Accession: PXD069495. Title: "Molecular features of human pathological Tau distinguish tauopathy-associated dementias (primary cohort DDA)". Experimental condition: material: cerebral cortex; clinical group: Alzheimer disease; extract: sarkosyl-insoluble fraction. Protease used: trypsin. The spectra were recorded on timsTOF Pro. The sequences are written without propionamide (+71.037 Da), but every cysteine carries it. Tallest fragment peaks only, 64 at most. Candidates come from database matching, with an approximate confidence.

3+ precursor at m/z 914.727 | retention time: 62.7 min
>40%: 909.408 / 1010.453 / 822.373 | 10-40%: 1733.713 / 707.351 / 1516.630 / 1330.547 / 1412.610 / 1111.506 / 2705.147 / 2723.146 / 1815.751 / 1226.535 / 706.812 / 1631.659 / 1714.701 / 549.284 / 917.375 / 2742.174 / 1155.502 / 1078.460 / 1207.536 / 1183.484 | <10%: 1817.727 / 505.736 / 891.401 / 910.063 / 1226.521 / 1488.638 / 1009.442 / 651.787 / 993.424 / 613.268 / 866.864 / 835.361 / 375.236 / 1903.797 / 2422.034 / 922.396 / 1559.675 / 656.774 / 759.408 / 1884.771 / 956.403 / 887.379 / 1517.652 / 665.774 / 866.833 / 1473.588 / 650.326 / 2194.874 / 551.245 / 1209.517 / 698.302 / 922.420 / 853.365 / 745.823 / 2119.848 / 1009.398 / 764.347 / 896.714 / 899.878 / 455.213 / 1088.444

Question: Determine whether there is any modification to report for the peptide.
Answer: No modifications to list.

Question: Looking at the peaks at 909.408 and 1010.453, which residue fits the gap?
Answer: The distance between the peaks is 101.045, which fits the residue mass of threonine (T), 101.048.

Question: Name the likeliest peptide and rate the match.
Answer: SAYGFHTASSCFWDTTSDGTCTVR
Confidence in the match: confident, 99%

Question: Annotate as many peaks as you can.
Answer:
ion	m/z
y3	375.236
y8^2	455.213
y9^2	505.736
y4	549.284
y5	650.326
b12-18^2	656.774
b12^2	665.774
y12-17^2	698.302
y12^2	706.812
y6	707.351
b7	764.347
y7	822.373
b8	835.361
b15^2	866.864
y8-18	891.401
y8	909.408
b16^2	917.375
b9	922.396
y9-17	993.424
b18-18^2	1009.398
b10	1009.442
y9	1010.453
b20-18^2	1088.444
y10	1111.506
b11	1183.484
y11-17	1209.517
y11	1226.535
b12	1330.547
y12	1412.610
a13	1488.638
b13	1516.630
y13	1559.675
b14	1631.659
b15-18	1714.701
y14	1733.713
b16-18	1815.751